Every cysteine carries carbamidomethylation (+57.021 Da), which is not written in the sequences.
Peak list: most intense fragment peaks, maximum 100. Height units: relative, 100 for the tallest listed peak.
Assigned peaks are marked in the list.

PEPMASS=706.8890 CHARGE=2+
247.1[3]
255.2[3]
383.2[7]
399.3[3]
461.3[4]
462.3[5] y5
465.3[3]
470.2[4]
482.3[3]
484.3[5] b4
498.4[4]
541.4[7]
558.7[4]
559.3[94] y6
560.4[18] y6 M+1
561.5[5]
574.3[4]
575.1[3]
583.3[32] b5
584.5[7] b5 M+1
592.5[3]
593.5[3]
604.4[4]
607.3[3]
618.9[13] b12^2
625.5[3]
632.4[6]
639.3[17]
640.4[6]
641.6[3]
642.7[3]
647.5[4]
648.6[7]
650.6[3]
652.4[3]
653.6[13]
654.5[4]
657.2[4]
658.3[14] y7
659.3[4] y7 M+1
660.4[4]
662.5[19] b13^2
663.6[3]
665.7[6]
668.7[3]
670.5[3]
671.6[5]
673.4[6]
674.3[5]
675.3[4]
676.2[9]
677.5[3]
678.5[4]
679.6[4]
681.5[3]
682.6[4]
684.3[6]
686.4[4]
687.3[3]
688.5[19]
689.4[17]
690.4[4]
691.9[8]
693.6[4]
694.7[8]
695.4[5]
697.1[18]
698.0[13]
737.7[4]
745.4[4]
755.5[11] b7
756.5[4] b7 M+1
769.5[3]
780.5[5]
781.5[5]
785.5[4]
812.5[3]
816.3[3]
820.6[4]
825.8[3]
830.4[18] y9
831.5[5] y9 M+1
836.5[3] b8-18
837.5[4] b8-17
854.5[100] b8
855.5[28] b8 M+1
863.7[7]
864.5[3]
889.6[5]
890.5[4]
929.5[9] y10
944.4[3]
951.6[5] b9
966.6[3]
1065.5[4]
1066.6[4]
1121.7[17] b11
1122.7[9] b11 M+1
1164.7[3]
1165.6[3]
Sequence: IKEIVGDVPGIDSA
ID confidence: very high
Modifications: none
Theoretical neutral mass: 1411.7559 Da
Error: +5.4 ppm
Explained intensity: 51%
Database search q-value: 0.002
Measured neutral mass: 1411.763 Da
Residues whose order the peaks leave open: I1-I4, G6-D7, G10-I11

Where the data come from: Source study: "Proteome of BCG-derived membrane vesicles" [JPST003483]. The sample is from Mycobacterium tuberculosis variant bovis BCG. Sample details: strain: BCG; material: membrane vesicles; extract: SDS-PAGE in-gel tryptic digest. Proteolysis was carried out with trypsin. These spectra were measured on LTQ Orbitrap Velos Pro. Fragments were measured at unit resolution, so match them within 0.5 m/z.